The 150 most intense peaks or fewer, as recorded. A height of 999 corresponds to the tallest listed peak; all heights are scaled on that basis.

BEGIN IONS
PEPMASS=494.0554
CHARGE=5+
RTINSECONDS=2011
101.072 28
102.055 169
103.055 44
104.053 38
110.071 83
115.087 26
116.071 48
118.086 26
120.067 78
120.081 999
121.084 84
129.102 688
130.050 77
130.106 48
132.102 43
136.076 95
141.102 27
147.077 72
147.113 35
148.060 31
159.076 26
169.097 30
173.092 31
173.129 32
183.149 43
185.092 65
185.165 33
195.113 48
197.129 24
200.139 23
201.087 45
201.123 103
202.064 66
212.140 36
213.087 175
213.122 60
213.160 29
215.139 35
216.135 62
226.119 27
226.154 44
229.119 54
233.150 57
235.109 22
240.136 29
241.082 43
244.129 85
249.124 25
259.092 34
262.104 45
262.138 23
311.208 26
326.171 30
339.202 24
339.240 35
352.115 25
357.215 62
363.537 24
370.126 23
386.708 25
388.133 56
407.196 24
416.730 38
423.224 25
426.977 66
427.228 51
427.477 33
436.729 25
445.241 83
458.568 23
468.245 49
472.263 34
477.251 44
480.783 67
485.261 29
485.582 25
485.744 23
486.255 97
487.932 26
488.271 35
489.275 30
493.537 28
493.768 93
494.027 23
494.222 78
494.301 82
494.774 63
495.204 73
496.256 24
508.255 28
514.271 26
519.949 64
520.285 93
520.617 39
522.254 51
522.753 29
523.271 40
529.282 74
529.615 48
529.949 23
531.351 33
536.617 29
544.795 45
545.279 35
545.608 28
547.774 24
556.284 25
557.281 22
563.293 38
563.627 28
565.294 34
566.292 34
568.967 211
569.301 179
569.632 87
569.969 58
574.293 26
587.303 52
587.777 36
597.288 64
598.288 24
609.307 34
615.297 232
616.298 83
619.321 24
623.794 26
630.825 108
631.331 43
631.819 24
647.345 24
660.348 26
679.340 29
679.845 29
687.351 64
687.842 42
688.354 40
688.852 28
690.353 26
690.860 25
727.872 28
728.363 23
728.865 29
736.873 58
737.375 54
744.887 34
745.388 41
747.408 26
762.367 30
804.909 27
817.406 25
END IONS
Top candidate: KVEEEFPDLSKHNNHMAKVLT (99%)
Formula: C108H172N30O34S
Calculated mass: 2465.2373 Da
Precursor mass error: +1.3 ppm
Explained intensity: 36%
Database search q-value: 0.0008
Protein: creatine kinase (C7ASM1)
Residues: 15-35
Measured neutral mass: 2465.241 Da
Order taken from the database: K1-E3, D8-L9, K11-H12, N13-M16, A17-V19
Peak assignments:
| m/z | ion |
|---|---|
| 120.067 | y1+ |
| 233.150 | y2+ |
| 531.351 | y5+ |
| 514.271 | y9++ |
| 690.353 | y12++ |
| 536.617 | y14+++ |
| 568.967 | y15+++ |
| 357.215 | b3+ |
| 486.255 | b4+ |
| 615.297 | b5+ |
| 762.367 | b6+ |
| 587.777 | b10++ |
| 102.055 | y1-H2O+ |
| 215.139 | y2-H2O+ |
| 574.293 | y10-NH3++ |
| 339.202 | b3-H2O+ |
| 468.245 | b4-H2O+ |
| 597.288 | b5-H2O+ |
| 587.303 | a5+ |
| 326.171 | internal PDL |
| 370.126 | internal EEE-H2O |
| 388.133 | internal EEE |
| 104.053 | imm M |
| 110.071 | imm H |
| 120.081 | imm F |
| 121.084 | imm F 13C |
| 569.301 | y15+++ 13C |
| 569.632 | y15+++ 13C2 |
| 569.969 | y15+++ 13C3 |
| 598.288 | b5-H2O+ 13C |
| 616.298 | b5+ 13C |
| 690.860 | y12++ 13C |

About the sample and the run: The material is from Siniperca chuatsi. Sample conditions: material: fermented fish (Chouguiyu); treatment: spontaneous fermentation; time: 8 days fermentation; extract: peptide extract (0.01 M HCl, ethanol deproteinised). Sample preparation did not include digestion with a protease. MS2 spectra: HCD, acquired on Q Exactive HF.